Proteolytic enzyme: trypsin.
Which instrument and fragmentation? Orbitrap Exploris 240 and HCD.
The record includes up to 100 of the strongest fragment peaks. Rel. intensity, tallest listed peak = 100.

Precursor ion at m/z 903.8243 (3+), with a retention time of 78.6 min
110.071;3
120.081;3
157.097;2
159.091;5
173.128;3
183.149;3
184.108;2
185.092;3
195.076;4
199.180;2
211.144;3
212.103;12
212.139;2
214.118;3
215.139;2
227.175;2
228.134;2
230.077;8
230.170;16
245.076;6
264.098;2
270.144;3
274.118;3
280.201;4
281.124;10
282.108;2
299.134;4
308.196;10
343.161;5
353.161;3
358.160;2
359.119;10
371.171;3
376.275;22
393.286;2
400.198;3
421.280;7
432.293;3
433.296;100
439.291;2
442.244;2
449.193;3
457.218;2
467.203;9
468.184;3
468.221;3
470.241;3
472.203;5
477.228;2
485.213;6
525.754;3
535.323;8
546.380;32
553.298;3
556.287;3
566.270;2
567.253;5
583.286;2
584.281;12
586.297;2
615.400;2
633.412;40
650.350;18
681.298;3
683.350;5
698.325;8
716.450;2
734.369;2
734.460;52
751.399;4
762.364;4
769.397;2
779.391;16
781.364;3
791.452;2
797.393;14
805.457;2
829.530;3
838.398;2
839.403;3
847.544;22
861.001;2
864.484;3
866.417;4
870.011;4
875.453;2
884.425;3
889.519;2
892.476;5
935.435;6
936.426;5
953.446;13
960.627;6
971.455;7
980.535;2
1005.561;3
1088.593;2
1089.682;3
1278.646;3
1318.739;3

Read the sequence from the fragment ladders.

The 3+ precursor ion, m/z 903.8243, has neutral mass 2708.451 Da.

y ladder as read from the C-terminus, with water plus a proton (19.018) as the base:
y1 376.275: +357.257 = K(+229.16)
y2 433.296: +57.021 = G
y3 546.380: +113.084 = L/I
y4 633.412: +87.032 = S
y5 734.460: +101.048 = T
y6 847.544: +113.084 = L/I
y7 960.627: +113.083 = L/I
y 1318.739: +358.112 = a gap of unknown composition
The last y ion falls 1390.72 short of MH+, which corresponds to a gap of unknown composition

b series, N-terminal end first, starting from the mass of a proton (1.007):
b2 212.103: +211.096 = a gap that could be N + P
b3 299.134: +87.031 = S
b4 485.213: +186.079 = W
b5 584.281: +99.068 = V
b6 698.325: +114.044 = N
b7 797.393: +99.068 = V
b8 884.425: +87.032 = S
b9 971.455: +87.030 = S
b 1278.646: +307.191 = a gap of unknown composition

Given the precursor mass, the b ion at 1278.646 and the y ion at 1318.739 break bonds that are 113.08 apart: L/I

The steps fix [gap 211.096]SWVNVSS[gap 307.191]L[gap 358.112]LLTSLGK[TMT6plex], where a mass stands for residues that they leave open. Leu and Ile weigh the same, so both are written L.

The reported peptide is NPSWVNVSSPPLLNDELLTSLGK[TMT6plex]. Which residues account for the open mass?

211.096 Da is NP, whose residues add up to 211.096.
307.191 Da is PPL, whose residues add up to 307.190.
358.112 Da is NDE, whose residues add up to 358.112.
Total: 2708.459 Da calculated, 2708.451 Da from the precursor.

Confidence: 99%
Fragment annotation: 157.097 = PS-CO internal, 159.091 = imm(W), 183.149 = PL-CO internal, 184.108 = a2+, 185.092 = PS internal, 195.076 = b2-NH3+, 199.180 = LL-CO internal, 211.144 = PL internal, 212.103 = b2+, 214.118 = VN internal, 215.139 = LT internal, 227.175 = LL internal, 228.134 = LN internal, 230.077 = ND internal, 230.170 = tag ion, 245.076 = DE internal, 274.118 = SW internal, 281.124 = b3-H2O+, 282.108 = b3-NH3+, 299.134 = b3+, 308.196 = PPL internal, 343.161 = LND internal, 353.161 = PSW-H2O internal, 358.160 = DEL internal, 359.119 = NDE internal, 371.171 = PSW internal, 376.275 = y1+, 400.198 = WVN internal, 421.280 = PPLL internal, 433.296 = y2+, 457.218 = a4+, 467.203 = b4-H2O+, 468.184 = b4-NH3+, 470.241 = PSWV internal, 472.203 = LNDE internal, 485.213 = b4+, 535.323 = PPLLN internal, 546.380 = y3+, 553.298 = PLLND internal, 556.287 = a5+, 566.270 = b5-H2O+, 567.253 = b5-NH3+, 584.281 = b5+, 615.400 = y4-H2O+, 633.412 = y4+, 650.350 = PPLLND internal, 681.298 = b6-NH3+, 683.350 = PSWVNV internal, 698.325 = b6+, 716.450 = y5-H2O+, 734.460 = y5+, 769.397 = a7+, 797.393 = b7+, 829.530 = y6-H2O+, 847.544 = y6+, 861.001 = y14-H2O++, 866.417 = b8-H2O+, 870.011 = y14++, 884.425 = b8+, 953.446 = b9-H2O+, 960.627 = y7+, 971.455 = b9+, 1278.646 = b12+, 1318.739 = y10+